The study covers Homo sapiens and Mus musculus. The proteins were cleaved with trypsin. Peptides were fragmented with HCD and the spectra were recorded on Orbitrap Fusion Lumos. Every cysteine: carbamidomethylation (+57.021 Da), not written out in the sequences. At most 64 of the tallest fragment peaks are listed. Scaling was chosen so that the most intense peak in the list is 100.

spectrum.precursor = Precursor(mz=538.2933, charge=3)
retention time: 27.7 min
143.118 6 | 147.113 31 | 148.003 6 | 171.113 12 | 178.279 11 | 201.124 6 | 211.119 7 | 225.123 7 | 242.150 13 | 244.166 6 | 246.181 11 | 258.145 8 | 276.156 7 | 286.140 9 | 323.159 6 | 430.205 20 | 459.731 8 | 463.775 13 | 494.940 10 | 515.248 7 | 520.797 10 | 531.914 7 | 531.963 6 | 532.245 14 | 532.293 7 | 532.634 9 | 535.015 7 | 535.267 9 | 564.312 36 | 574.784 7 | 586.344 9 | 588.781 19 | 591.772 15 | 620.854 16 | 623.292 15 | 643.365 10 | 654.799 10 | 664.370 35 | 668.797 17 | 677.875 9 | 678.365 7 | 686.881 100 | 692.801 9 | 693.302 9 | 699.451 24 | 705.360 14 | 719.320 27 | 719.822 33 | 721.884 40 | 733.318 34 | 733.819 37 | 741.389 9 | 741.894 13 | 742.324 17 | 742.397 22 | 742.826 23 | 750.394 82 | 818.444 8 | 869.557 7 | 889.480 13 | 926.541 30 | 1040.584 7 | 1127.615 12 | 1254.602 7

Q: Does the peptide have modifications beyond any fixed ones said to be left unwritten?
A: No, none to report.

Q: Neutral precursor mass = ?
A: Computed: 1611.858 Da. Method: (m/z − 1.00728) × 3.

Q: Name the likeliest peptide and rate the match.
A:
* LGDSLSNPNERAIVK - 99%

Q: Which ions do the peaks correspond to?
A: a2 = 143.118; y1 = 147.113; b2 = 171.113; y2 = 246.181; a3 = 258.145; b3 = 286.140; y8++ = 463.775; y9++ = 520.797; precursor-H2O+++ = 532.293; y10++ = 564.312; y11++ = 620.854; y12++ = 664.370; y13++ = 721.884; y14-H2O++ = 741.389; y14-H2O++ 13C = 741.894; y14-H2O++ 13C2 = 742.397; y14++ = 750.394; y8 = 926.541; y9 = 1040.584; y10 = 1127.615; b12 = 1254.602

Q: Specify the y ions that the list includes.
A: y1, y2, y8, y9, y10, y11, y12, y13 and y14.